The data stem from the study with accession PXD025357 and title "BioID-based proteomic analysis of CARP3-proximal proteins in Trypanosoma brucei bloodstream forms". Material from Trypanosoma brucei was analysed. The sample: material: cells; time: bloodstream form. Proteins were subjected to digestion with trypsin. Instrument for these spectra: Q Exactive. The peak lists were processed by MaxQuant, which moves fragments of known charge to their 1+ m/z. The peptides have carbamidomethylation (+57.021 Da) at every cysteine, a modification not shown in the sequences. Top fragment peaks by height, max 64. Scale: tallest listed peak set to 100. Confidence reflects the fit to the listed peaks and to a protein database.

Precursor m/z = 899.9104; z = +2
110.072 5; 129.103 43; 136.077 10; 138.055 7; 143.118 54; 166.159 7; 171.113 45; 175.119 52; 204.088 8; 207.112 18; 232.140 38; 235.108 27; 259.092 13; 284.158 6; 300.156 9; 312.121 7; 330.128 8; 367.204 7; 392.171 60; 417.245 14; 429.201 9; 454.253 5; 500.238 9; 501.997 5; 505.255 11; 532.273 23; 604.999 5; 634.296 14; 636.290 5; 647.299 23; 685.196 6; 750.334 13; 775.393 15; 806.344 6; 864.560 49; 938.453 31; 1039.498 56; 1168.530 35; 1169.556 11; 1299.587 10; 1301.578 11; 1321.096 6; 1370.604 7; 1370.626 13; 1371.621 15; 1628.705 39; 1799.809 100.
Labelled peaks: {"y1": 175.119, "y3": 417.245, "y4": 532.273, "y5": 647.299, "y6": 775.393, "y7": 938.453, "y8": 1039.498, "y9": 1168.530, "y10": 1299.587, "y11": 1370.626, "y12^2": 750.334, "y13": 1628.705, "b2": 171.113, "b3": 300.156, "b4": 429.201, "b5": 500.238, "y13-NH3^2": 806.344, "a2": 143.118, "internal EE": 259.092, "internal EEA-H2O": 312.121, "internal EEA": 330.128, "imm Y": 136.077, "y11 iso1": 1371.621}
Call: AVEEAMETYKDDIER
Match confidence: 99%
Alternatives: none found
Mods: none; Calculated mass: 1797.8091 Da; Organism: Trypanosoma brucei; Measured neutral mass: 1797.806 Da; Residues whose order the peaks leave open: A1-V2, I13-E14